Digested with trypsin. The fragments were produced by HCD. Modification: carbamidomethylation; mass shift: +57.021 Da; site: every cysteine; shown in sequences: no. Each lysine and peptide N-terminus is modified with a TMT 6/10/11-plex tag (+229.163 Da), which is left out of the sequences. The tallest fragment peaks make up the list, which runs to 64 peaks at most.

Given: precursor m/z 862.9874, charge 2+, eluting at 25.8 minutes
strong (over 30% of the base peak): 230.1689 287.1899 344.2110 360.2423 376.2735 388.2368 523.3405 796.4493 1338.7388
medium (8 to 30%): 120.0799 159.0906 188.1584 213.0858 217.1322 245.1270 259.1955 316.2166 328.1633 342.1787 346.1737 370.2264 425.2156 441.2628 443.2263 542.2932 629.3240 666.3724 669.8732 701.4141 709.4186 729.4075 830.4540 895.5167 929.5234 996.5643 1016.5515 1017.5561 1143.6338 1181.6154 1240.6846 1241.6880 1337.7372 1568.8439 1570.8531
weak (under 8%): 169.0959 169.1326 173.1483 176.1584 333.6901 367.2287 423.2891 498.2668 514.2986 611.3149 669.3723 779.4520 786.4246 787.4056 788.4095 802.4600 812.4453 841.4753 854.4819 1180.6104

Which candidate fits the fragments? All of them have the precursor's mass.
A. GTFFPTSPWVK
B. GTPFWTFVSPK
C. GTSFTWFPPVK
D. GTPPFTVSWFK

Choice D, GTPPFTVSWFK.

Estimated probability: 99%
Fragment assignments:
120.0799: immonium F
159.0906: immonium W
217.1322: PF-CO internal
230.1689: whole tag
245.1270: PF internal
259.1955: a1
287.1899: b1
328.1633: PFT-H2O internal
342.1787: PPF internal
346.1737: PFT internal
360.2423: a2
370.2264: b2-H2O
376.2735: y1
388.2368: b2
443.2263: TPPF internal
523.3405: y2
542.2932: PPFTV internal
629.3240: PPFTVS internal
669.3723: y9++
701.4141: a5
709.4186: y3
729.4075: b5
796.4493: y4
802.4600: a6
812.4453: b6-H2O
830.4540: b6
895.5167: y5
929.5234: b7
996.5643: y6
1016.5515: b8
1017.5561: b8 isotope
1143.6338: y7
1240.6846: y8
1337.7372: y9